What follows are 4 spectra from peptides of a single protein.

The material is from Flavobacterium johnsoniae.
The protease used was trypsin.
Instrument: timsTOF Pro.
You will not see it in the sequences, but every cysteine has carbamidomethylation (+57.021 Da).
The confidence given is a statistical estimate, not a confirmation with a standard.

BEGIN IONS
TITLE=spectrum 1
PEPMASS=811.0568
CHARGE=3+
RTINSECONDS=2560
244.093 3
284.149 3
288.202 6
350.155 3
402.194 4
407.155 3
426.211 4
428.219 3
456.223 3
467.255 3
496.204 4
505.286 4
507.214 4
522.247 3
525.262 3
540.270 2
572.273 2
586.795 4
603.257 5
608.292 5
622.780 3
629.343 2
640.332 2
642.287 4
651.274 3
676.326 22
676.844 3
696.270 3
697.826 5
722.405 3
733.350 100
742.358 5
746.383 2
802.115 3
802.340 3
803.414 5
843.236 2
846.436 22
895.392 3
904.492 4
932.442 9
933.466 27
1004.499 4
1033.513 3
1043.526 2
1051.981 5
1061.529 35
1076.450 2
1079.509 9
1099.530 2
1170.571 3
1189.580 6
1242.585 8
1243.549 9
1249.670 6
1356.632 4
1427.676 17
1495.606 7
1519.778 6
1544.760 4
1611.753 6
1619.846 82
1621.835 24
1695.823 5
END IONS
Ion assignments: 288.202 = y2 +LR, 676.326 = y6, 733.350 = y7 +G, 846.436 = y8 +L, 933.466 = y9 +S, 1004.499 = y10 +A, 1061.529 = y11 +G, 1189.580 = y12 +Q, 640.332 = b6, 803.414 = b7 +Y, 932.442 = b8 +E, 1079.509 = b9 +F, 1242.585 = b10 +Y, 1427.676 = b12 +QG, 1043.526 = y11-H2O, 1611.753 = y15-NH3, 407.155 = int(NYE), 456.223 = int(LNNN)
Rank 1: AILNNNYEFYQGASLGGDTDLR [99%]

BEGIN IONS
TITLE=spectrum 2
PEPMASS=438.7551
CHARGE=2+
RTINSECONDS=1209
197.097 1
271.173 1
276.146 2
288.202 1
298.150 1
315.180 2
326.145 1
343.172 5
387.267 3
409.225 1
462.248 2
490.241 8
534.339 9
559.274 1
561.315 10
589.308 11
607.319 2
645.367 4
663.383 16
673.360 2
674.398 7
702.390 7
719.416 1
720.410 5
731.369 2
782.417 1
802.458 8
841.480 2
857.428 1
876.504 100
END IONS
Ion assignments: 288.202 = y2 +LR, 387.267 = y3 +V, 534.339 = y4 +F, 663.383 = y5 +E, 343.172 = b3 +GRE, 490.241 = b4 +F, 589.308 = b5 +V, 702.390 = b6 +L, 271.173 = y2-NH3, 645.367 = y5-H2O, 802.458 = y6-NH3, 326.145 = b3-NH3, 315.180 = a3, 462.248 = a4, 561.315 = a5, 674.398 = a6, 876.504 = prec
Rank 1: GREFVLR [99%]

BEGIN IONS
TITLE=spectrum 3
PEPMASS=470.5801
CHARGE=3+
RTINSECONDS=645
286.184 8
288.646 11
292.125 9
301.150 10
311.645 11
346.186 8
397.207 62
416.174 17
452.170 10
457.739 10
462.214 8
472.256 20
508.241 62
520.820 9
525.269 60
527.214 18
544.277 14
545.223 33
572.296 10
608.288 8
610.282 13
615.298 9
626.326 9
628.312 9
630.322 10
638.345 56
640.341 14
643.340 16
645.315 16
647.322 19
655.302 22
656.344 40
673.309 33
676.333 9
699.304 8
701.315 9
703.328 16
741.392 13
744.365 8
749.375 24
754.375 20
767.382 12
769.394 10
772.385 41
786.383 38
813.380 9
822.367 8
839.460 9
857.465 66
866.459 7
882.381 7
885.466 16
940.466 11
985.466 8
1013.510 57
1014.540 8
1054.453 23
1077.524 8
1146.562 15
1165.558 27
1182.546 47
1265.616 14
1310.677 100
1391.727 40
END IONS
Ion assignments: 397.207 = y3 +YSK, 525.269 = y4 +Q, 638.345 = y5 +L, 767.382 = y6 +E, 1054.453 = y9 +DGD, 1182.546 = y10 +K, 1310.677 = y11 +K, 643.340 = b6, 772.385 = b7 +E, 885.466 = b8 +L, 1013.510 = b9 +Q, 508.241 = y4-NH3, 749.375 = y6-H2O, 1165.558 = y10-NH3, 647.322 = y11-NH3^2+, 626.326 = b6-NH3, 754.375 = b7-H2O, 857.465 = a8, 301.150 = int(KDG), 416.174 = int(KDGD)
Rank 1: VKKDGDELQYSK [99%]

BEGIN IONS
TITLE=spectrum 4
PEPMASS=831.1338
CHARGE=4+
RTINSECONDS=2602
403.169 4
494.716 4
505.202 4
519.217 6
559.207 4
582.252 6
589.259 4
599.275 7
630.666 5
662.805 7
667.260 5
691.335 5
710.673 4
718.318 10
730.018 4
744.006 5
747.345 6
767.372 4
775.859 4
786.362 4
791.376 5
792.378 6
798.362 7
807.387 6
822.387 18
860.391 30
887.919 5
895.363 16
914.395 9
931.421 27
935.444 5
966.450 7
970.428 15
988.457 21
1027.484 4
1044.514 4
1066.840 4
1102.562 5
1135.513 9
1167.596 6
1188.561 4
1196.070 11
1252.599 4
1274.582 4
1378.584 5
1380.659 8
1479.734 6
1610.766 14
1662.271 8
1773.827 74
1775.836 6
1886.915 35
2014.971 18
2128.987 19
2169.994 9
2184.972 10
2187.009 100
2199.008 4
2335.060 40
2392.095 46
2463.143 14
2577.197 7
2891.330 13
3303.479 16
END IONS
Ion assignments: 798.362 = y7, 966.450 = y9 +PA, 1380.659 = y12 +EER, 1479.734 = y13 +V, 1610.766 = y14 +M, 1773.827 = y15 +Y, 1886.915 = y16 +L, 2014.971 = y17 +Q, 710.673 = y18^3+ +D, 2187.009 = y19 +G, 1196.070 = y21^2+ +GF, 970.428 = y26^3+, 599.275 = b6, 860.391 = b8 +FN, 931.421 = b9 +A, 988.457 = b10 +G, 1135.513 = b11 +F, 935.444 = y16-NH3^2+, 2169.994 = y19-NH3, 2891.330 = y26-H2O, 582.252 = b6-NH3, 914.395 = b9-NH3
Rank 1: QNGLGEFNAGFGDQLYMVEERPADNHLDGK [99%]

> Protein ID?
Calcineurin-like phosphoesterase (SAMN05444388_102505, A0A1M5JGP1).

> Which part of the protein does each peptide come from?
GREFVLR (473-479), QNGLGEFNAGFGDQLYMVEERPADNHLDGK (549-578), VKKDGDELQYSK (795-806), AILNNNYEFYQGASLGGDTDLR (1126-1147).

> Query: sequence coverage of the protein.
6% of the sequence (71 out of 1243 residues).